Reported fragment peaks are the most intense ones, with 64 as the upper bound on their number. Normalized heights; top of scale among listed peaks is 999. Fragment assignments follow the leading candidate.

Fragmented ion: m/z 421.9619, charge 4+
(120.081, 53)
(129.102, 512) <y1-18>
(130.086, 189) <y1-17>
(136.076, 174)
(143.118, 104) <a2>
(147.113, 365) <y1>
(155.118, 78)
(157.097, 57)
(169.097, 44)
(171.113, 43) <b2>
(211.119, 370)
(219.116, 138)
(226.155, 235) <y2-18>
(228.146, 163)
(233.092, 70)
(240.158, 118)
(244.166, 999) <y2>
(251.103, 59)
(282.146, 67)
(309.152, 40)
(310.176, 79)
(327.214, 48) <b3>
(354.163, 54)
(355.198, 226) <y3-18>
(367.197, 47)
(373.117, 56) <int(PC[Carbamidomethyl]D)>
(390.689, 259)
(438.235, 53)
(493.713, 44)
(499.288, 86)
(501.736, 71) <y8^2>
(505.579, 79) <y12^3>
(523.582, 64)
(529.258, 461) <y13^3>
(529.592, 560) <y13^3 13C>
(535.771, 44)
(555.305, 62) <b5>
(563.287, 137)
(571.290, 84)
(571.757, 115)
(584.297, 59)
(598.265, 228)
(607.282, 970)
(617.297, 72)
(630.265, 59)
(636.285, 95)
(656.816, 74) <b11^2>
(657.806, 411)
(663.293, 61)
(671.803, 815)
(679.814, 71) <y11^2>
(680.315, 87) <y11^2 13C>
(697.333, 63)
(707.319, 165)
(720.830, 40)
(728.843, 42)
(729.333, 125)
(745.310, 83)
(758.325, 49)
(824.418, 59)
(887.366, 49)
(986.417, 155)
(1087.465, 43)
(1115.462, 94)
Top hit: VARPMQTRPC[Carbamidomethyl]DEPK
Estimated confidence: very strong
Mods: carbamidomethylation on C10; Cleavages seen: 8 of 13; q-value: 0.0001; Taxon: Sparus aurata; Measured neutral mass: 1683.818 Da; Order not shown by the fragments: P4-M5, T7-D11

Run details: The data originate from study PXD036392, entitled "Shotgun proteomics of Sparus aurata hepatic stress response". Biological source: Sparus aurata. Conditions of this sample: material: liver; trial: net handling; time: 45 days. The enzyme used for digestion was trypsin. Tandem mass spectra were obtained on Q Exactive.